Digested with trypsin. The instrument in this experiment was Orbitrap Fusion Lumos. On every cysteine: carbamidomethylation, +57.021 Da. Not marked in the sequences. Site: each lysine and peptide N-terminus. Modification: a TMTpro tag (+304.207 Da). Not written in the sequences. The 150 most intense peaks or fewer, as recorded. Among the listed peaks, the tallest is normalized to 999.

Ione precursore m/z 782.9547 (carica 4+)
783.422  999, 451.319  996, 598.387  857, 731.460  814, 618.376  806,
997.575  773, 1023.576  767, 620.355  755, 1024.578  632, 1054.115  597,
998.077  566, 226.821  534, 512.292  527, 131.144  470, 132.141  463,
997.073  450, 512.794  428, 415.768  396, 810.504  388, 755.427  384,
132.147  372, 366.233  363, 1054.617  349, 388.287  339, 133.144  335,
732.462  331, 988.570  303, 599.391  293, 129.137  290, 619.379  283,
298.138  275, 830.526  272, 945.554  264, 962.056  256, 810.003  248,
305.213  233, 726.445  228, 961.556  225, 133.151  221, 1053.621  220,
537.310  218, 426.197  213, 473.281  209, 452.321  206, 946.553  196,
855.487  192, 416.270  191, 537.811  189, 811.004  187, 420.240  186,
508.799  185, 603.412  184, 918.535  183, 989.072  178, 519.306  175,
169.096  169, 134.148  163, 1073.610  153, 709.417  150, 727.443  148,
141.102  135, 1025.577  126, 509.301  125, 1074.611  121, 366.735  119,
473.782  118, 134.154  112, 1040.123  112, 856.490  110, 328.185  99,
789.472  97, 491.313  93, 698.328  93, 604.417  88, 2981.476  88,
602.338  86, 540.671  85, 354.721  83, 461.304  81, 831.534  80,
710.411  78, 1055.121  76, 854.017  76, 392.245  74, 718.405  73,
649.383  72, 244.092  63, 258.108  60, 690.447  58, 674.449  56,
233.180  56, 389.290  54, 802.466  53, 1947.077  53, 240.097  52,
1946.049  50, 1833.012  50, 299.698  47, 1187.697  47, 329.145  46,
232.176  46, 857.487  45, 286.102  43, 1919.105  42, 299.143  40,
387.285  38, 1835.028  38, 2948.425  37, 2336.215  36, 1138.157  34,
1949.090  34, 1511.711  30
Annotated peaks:
- 129.14: reporter ion
- 131.14: reporter ion
- 132.14: reporter ion
- 132.15: reporter ion
- 133.14: reporter ion
- 133.15: reporter ion
- 134.15: reporter ion
- 134.15: reporter ion
- 141.10: int. PA-CO
- 169.10: int. PA
- 240.10: int. EQ-H2O
- 244.09: int. DAG
- 258.11: int. EQ
- 298.14: int. PAE
- 299.14: int. PAE 13C
- 299.70: y2²⁺
- 305.21: cleaved tag
- 328.19: int. LVD
- 329.15: int. AEQ
- 392.25: a1
- 420.24: b1
- 426.20: int. PAEQ
- 451.32: y1
- 452.32: y1 13C
- 491.31: a2
- 512.29: y6²⁺
- 512.79: y6²⁺ 13C
- 519.31: b2
- 598.39: y2
- 599.39: y2 13C
- 603.41: int. GLK
- 604.42: int. GLK 13C
- 618.38: b3
- 619.38: b3 13C
- 649.38: int. KSE
- 674.45: int. AGLK
- 690.45: int. GLKS
- 709.42: y3-NH3
- 726.45: y3
- 727.44: y3 13C
- 731.46: b4
- 732.46: b4 13C
- 810.00: b10²⁺
- 810.50: b10²⁺ 13C
- 811.00: b10²⁺ 13C2
- 830.53: b5
- 831.53: b5 13C
- 855.49: y4
- 856.49: y4 13C
- 857.49: y4 13C2
- 945.55: b6
- 946.55: b6 13C
- 961.56: b13²⁺
- 962.06: b13²⁺ 13C
- 997.07: b14²⁺
- 997.58: b14²⁺ 13C
- 998.08: b14²⁺ 13C2
- 1023.58: y6
- 1024.58: y6 13C
- 1025.58: y6 13C2
- 1053.62: b15²⁺
- 1073.61: b8
- 1074.61: b8 13C
Match: DVVLVDAGLKSESAIPAEQFK (99%)
Share of listed intensity explained: 67%
Stretches of unproven order: A7-G8, L9-K10, S11-S13, P16-A17